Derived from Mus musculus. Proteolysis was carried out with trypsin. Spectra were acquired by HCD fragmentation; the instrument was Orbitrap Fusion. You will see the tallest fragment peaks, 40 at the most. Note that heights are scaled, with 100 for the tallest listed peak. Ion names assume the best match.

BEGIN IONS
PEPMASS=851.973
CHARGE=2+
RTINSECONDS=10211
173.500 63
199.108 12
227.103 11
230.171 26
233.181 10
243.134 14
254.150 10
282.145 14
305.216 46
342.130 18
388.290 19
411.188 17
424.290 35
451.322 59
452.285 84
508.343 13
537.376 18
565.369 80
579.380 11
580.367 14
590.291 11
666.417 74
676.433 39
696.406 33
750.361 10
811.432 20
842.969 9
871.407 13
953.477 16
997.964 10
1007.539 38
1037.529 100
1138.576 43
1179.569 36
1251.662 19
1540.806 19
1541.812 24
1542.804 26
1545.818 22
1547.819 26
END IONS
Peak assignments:
451.322: y1
696.406: y3
811.432: y4
1037.529: y6
1251.662: y8
452.285: b1
565.369: b2
666.417: b3
1007.539: b6
1138.576: b7
424.290: a1
537.376: a2
842.969: precursor-H2O^2
199.108: int(TP)
227.103: int(PE)
342.130: int(PED)
305.216: whole tag
Best match: (tmtpro)-FITPEDMNK(tmtpro) (99%)
Modified residues: a TMTpro tag on the N-terminus and a TMTpro tag on K9
Chemical formula: C64[13C]14H125N13[15N]4O22S
Intensity explained: 60%
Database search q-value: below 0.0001
Protein match: Heat shock 70 kDa protein 4L (Hspa4l, P48722)
Location: 642-650
Measured neutral mass: 1701.931 Da
Residues the ladder does not order: P4-E5